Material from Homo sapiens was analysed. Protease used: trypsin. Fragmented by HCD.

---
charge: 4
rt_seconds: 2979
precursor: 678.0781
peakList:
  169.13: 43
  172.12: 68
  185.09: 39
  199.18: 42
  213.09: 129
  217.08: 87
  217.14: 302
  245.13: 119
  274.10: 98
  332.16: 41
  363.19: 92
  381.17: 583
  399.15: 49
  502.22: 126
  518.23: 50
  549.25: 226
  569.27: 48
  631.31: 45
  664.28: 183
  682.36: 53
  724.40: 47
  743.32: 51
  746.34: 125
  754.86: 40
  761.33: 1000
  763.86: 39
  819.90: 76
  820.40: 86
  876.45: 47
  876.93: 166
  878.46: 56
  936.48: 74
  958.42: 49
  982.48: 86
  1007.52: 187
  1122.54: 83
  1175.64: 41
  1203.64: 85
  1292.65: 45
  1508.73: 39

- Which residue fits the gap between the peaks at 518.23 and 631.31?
  gap=113.08; residue=leucine or isoleucine (L/I); residue mass=113.08

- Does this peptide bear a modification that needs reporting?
  No.

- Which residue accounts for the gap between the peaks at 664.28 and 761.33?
  Measured gap 97.05 versus residue mass 97.05: a match to proline (P).

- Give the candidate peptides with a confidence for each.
    MISEGLDPDLLERPDAPVPDGESEK, 0.99

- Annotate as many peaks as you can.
  y3 at 363.19, y5 at 549.25, y6 at 664.28, y7 at 761.33, y7²⁺ at 381.17, y15²⁺ at 819.90, y16²⁺ at 876.45, y18²⁺ at 982.48, b2 at 245.13, b3 at 332.16, b5 at 518.23, b6 at 631.31, b7 at 746.34, b9 at 958.42, b16²⁺ at 876.93, y7-H2O at 743.32, a2 at 217.14, DP-CO internal at 185.09, DP internal at 213.09, SE internal at 217.08, SEG internal at 274.10, PDGE internal at 399.15, PDLLER internal at 724.40, y15²⁺ 13C at 820.40

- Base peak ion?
  The ion observed at m/z 761.33 is y7. It represents the last 7 residues (PDGESEK), charge 1+.

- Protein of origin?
  WASH complex subunit 3 (WASHC3, Q9Y3C0), residues 156 to 180.